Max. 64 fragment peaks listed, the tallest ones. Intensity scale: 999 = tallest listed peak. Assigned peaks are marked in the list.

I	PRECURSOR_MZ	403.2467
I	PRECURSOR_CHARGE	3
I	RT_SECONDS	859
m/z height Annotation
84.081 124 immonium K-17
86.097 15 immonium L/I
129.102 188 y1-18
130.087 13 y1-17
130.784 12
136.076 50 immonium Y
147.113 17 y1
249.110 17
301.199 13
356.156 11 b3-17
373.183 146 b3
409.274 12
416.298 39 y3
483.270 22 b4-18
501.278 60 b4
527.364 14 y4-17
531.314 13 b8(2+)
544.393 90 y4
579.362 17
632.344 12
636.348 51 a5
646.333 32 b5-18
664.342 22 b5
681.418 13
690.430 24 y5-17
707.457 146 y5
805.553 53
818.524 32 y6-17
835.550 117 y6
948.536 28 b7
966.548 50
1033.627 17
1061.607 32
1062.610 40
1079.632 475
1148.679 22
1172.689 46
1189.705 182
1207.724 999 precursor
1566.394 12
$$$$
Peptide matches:
* RTDKYKRLK | high, 99%
Modified residues: none | Molecular formula: C53H94N18O14 | Precursor mass error: -1.2 ppm | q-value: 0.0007

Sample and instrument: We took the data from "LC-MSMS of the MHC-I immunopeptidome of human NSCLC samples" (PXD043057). The material is from Homo sapiens. Sample conditions: material: lung tumor tissue; clinical group: non-small cell lung carcinoma; extract: MHC class I immunoprecipitation (W6/32), eluted peptides. No protease digestion was performed before the peptides were measured. The mass spectrometer used for acquisition was orbitrap.